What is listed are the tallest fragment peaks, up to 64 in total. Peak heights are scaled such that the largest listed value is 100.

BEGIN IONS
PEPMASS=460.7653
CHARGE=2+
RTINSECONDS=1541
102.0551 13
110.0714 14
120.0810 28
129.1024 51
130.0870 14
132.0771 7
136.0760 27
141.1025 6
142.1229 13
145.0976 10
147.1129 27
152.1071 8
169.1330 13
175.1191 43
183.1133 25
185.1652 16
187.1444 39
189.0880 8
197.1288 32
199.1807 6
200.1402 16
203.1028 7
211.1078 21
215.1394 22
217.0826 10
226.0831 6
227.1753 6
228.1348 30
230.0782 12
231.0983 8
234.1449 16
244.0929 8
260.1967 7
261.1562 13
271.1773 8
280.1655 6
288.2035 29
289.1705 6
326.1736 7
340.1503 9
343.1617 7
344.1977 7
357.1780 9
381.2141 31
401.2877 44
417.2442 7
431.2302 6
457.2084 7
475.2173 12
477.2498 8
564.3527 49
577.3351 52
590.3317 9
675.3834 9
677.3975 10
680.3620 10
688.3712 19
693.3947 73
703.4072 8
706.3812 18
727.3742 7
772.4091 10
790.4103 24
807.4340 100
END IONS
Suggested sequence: LNEYILR, 50% / INEYLIR, 50%
The sequence fits with Ile and with Leu.
Neutral mass: 919.516 Da
Identified fragments for the first candidate: y1 (175.1191), y2 (288.2035), y3 (401.2877), y4 (564.3527), y5 (693.3947), y6 (807.4340), b2 (228.1348), b3 (357.1780), y2-NH3 (271.1773), y5-H2O (675.3834), y6-NH3 (790.4103), b2-NH3 (211.1078), b3-NH3 (340.1503), a2 (200.1402), IL-CO internal (199.1807), NE-H2O internal (226.0831), IL internal (227.1753), NE internal (244.0929), immonium E (102.0551), immonium Y (136.0760)

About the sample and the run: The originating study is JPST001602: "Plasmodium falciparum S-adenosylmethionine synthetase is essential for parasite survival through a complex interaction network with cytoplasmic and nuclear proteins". Peptides were produced with trypsin as the protease. Fragmentation = HCD.